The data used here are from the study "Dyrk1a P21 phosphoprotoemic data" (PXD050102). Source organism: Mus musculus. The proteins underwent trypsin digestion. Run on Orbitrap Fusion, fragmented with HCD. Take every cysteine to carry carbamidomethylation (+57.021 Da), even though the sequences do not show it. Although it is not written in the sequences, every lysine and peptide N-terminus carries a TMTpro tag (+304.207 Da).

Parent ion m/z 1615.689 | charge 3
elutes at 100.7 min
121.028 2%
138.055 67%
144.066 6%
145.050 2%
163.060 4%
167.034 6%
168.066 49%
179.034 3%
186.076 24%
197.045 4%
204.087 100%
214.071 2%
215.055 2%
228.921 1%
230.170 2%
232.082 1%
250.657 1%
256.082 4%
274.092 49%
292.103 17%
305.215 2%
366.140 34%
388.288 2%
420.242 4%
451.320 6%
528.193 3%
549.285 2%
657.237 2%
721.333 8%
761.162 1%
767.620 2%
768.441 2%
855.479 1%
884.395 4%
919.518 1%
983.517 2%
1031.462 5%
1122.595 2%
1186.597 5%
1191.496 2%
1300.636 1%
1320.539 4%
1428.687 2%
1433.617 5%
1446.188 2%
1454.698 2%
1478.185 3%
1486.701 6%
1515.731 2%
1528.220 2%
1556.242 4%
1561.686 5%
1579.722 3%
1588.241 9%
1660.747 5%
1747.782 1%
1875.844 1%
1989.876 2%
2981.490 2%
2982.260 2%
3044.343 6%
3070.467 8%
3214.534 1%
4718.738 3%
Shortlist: {"DEGDYFCELQVSGANPM(ox)SSN(HexNAc3Hex6NeuAc1)K": "90%"}
Matched intensity: 82%
Order taken from the database: G3-D4, G13-A14, P16-N20
Assigned peaks:
138.055	HexNAc fragment oxonium
144.066	HexNAc fragment oxonium
168.066	HexNAc-2H2O oxonium
186.076	HexNAc-H2O oxonium
204.087	HexNAc oxonium
274.092	NeuAc-H2O oxonium
292.103	NeuAc oxonium
305.215	intact tag
366.140	HexHexNAc oxonium
420.242	b1
451.320	y1
528.193	Hex2HexNAc oxonium
549.285	b2
657.237	HexHexNAcNeuAc oxonium
721.333	b4
884.395	b5
919.518	y6-CH4SO
983.517	y6
1031.462	b6
1191.496	b7
1320.539	b8
1433.617	b9
1486.701	Y0++
1561.686	b10
1588.241	Y1++
1660.747	b11
1747.782	b12
1875.844	b14
1989.876	b15